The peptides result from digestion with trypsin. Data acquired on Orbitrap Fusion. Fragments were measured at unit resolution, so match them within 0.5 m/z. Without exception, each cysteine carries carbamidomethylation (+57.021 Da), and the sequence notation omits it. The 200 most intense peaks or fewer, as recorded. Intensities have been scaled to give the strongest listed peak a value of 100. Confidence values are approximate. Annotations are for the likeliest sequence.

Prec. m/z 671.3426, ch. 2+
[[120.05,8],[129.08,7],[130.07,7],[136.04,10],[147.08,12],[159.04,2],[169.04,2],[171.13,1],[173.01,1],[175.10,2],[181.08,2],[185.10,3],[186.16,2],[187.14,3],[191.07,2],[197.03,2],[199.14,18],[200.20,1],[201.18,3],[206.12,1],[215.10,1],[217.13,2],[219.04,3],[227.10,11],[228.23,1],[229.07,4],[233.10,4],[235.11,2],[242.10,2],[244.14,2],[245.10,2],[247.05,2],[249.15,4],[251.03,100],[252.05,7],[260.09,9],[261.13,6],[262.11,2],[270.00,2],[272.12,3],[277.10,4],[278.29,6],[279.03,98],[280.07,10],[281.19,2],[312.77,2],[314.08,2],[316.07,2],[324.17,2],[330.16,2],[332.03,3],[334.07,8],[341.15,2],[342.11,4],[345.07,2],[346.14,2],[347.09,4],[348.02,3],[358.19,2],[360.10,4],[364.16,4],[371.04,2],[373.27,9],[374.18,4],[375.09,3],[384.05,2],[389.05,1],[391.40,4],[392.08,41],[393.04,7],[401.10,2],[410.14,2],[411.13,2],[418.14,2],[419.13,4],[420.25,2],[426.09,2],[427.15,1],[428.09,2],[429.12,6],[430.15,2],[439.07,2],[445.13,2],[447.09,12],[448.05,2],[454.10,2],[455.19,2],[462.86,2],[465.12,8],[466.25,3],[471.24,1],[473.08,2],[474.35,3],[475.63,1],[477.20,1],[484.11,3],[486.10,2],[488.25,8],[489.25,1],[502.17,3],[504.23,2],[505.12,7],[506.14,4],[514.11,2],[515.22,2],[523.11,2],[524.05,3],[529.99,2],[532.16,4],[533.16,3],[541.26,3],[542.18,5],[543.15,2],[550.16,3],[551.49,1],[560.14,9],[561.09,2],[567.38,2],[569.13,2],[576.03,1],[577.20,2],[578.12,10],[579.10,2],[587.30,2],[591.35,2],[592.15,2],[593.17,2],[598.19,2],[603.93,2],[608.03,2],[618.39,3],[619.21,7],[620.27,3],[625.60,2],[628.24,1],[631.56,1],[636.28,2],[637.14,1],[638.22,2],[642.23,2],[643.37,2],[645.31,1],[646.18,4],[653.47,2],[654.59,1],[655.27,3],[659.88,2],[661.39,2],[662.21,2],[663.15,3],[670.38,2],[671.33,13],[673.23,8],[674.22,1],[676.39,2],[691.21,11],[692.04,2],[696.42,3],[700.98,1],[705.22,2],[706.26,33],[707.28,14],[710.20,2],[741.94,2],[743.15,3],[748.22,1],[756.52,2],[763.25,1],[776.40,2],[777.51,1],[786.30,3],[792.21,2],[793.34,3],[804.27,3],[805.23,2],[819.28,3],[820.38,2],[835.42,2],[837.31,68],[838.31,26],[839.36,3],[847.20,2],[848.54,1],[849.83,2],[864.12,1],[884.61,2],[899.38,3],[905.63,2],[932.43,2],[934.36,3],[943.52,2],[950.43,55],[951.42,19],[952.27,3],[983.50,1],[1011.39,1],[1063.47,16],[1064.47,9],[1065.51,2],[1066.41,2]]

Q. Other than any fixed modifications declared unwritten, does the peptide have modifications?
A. The answer is no.

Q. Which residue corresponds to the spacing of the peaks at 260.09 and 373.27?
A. The step is 113.18; leucine or isoleucine (L/I) has residue mass 113.08 and matches it.

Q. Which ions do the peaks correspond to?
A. 147.08 y1, 260.09 y2, 373.27 y3, 488.25 y4, 706.26 y6, 837.31 y7, 950.43 y8, 1063.47 y9, 279.03 b2, 392.08 b3, 505.12 b4, 251.03 a2, 364.16 a3, 136.04 imm. Y, 393.04 b3 isotope, 489.25 y4 isotope, 707.28 y6 isotope, 838.31 y7 isotope, 951.42 y8 isotope, 1064.47 y9 isotope

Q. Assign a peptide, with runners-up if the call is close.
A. DYLLMSMDLIK
Certainty: very high

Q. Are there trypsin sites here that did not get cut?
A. None.

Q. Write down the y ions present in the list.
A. y1, y2, y3, y4, y6, y7, y8 and y9.

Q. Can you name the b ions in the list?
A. b2, b3 and b4.

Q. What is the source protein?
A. RE70822p (BAG2, Q9VUQ1, Drosophila melanogaster), residues 103 to 113; number of other genes with the same peptide: 1.